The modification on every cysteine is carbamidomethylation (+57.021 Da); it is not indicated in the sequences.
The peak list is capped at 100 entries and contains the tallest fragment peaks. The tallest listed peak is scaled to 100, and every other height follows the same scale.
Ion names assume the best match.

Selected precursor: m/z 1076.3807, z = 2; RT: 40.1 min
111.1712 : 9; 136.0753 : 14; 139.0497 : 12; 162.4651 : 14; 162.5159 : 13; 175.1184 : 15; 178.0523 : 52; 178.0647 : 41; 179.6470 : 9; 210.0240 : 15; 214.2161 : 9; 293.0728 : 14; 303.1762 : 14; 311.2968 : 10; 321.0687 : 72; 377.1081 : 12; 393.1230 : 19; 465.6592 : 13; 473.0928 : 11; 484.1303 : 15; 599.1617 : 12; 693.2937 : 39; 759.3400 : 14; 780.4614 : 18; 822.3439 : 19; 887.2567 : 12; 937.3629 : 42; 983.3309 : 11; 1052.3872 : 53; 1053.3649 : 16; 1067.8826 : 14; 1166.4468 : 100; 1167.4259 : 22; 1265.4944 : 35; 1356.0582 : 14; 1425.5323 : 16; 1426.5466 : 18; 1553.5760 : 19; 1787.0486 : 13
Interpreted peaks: 175.12 = y(1) | 303.18 = y(2) | 693.29 = y(5) | 822.34 = y(6) | 937.36 = y(7) | 1052.39 = y(8) | 1166.45 = y(9) | 1265.49 = y(10) | 1425.53 = y(11) | 1553.58 = y(13) | 321.07 = b(2) | 484.13 = b(3) | 599.16 = b(4) | 887.26 = b(7) | 293.07 = a(2) | 1067.88 = p-NH3++ | 136.08 = Y immonium | 1426.55 = y(11) M+1
Peptide matches:
#1 CCYDGACVNN[+0.9840]DETCEQR	98%
Mods: deamidation on N10
Calculated monoisotopic mass: 2150.7398 Da
Error: +3.3 ppm
Cleavages seen: 12 of 16
From protein: Complement C5 (C5, P01031)
Position in protein: 698-714
Taxon: Homo sapiens
Neutral mass: 2150.747 Da

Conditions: Organism(s): Homo sapiens. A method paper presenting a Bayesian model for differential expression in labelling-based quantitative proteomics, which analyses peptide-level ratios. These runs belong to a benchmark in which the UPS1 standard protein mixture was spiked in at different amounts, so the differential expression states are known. Sample conditions: material: UPS1 protein standard spike-in; dose: 300 fmol UPS1; method: Q Exactive shotgun LC-MS/MS. Protease: trypsin. Frag. method: HCD.